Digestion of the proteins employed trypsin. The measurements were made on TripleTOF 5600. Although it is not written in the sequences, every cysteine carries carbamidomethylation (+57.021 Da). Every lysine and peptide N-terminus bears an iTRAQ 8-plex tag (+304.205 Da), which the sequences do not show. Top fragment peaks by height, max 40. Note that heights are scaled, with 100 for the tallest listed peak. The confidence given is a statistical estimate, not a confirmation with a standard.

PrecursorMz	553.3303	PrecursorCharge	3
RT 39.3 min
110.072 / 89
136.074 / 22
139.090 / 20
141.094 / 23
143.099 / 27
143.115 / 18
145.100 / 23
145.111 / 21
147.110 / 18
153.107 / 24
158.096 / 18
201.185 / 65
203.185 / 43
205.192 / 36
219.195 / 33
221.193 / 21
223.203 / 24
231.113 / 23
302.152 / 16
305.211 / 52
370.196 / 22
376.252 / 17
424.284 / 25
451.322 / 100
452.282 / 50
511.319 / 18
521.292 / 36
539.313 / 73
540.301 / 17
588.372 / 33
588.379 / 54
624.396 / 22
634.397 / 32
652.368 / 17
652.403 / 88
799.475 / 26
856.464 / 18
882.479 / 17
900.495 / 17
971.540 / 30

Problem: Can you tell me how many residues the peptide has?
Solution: A total of 9 residues.

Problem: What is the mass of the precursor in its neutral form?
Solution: 1656.969 Da, obtained as 3 × (m/z − 1.00728).

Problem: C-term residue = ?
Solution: That is lysine (K).

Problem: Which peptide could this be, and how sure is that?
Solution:
#1 FSLFTAVHK, 99%

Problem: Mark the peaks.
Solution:
- 451.322: y1+ +K
- 588.379: y2+ +H
- 452.282: b1+ +F
- 539.313: b2+ +S
- 652.403: b3+ +L
- 799.475: b4+ +F
- 971.540: b6+ +TA
- 521.292: b2-H2O+
- 634.397: b3-H2O+
- 424.284: a1+
- 511.319: a2+
- 624.396: a3+
- 110.072: immonium H
- 305.211: cleaved tag